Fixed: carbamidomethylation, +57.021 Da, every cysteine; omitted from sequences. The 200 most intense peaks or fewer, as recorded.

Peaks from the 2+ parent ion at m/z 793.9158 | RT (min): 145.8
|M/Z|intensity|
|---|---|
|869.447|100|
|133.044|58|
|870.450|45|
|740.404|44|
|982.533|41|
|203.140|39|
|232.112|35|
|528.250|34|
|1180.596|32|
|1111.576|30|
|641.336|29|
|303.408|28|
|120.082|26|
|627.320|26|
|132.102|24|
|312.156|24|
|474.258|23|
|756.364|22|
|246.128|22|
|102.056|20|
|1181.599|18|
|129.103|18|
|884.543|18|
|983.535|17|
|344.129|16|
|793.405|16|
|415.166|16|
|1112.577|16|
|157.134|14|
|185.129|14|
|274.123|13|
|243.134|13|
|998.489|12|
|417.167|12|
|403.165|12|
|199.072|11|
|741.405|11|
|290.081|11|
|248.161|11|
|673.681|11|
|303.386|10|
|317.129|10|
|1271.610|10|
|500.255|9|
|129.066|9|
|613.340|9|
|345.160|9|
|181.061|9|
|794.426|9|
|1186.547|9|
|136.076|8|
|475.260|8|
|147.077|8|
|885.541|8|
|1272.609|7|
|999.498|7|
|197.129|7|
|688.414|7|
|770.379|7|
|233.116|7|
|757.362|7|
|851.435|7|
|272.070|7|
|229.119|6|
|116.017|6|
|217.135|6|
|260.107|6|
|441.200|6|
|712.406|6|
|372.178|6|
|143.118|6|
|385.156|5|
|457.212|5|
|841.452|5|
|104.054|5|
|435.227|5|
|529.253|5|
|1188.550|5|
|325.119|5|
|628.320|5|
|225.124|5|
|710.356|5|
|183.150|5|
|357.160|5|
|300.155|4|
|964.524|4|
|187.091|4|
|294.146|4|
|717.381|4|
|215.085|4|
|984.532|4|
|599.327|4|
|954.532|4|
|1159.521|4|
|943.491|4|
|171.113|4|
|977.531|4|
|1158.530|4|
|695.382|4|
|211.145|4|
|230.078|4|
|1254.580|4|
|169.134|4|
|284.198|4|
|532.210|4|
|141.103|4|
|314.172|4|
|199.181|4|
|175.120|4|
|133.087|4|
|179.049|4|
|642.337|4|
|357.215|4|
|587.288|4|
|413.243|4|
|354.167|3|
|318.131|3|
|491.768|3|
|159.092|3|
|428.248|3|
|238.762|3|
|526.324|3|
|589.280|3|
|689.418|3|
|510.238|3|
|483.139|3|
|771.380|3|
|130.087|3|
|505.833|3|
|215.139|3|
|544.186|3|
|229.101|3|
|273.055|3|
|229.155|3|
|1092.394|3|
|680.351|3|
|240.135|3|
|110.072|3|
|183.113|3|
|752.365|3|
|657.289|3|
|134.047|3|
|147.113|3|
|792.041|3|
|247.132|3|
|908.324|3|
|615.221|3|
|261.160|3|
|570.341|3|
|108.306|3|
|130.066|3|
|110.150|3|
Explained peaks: y1 +L 132.102 | y2 +A 203.140 | b2 +LP 211.145 | b4 +MD 457.212 | b5 +A 528.250 | b6 +L 641.336 | b7 +V 740.404 | b8 +E 869.447 | b9 +I 982.533 | b10 +E 1111.576 | b11 +C 1271.610 | y2-H2O 185.129 | y5-H2O 587.288 | b5-H2O 510.238 | b8-H2O 851.435 | b9-H2O 964.524 | a2 183.150 | a5 500.255 | a6 613.340 | a7 712.406 | a8 841.452 | a9 954.532 | internal ALV 284.198 | internal DAL 300.155 | internal PMD 344.129 | internal CIA 345.160 | internal EIE-H2O 354.167 | internal EIE 372.178 | internal IEC-H2O 385.156 | internal IEC 403.165 | internal ALVE 413.243 | internal PMDA 415.166 | internal EIEC 532.210 | internal PMDALV 627.320 | imm. E 102.056 | imm. M 104.054 | imm. C(cam) 133.044 | imm. C(cam) iso1 134.047 | b5 iso1 529.253 | internal PMDALV iso1 628.320 | b6 iso1 642.337 | b7 iso1 741.405 | b8 iso1 870.450 | b9 iso1 983.535 | b9 iso2 984.532 | b10 iso1 1112.577 | b11 iso1 1272.609
Candidate: LPMDALVEIECIAL
Confidence: very strong
PTMs: only the fixed ones | Molecular formula: C70H119N15O22S2 | Error: +4.7 ppm | Explained intensity: 49% | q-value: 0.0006 | Stretches of unproven order: L1-P2, M3-D4

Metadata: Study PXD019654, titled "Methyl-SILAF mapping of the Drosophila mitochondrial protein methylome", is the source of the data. Source species: Drosophila melanogaster. Protease: trypsin. Precursors were fragmented using HCD.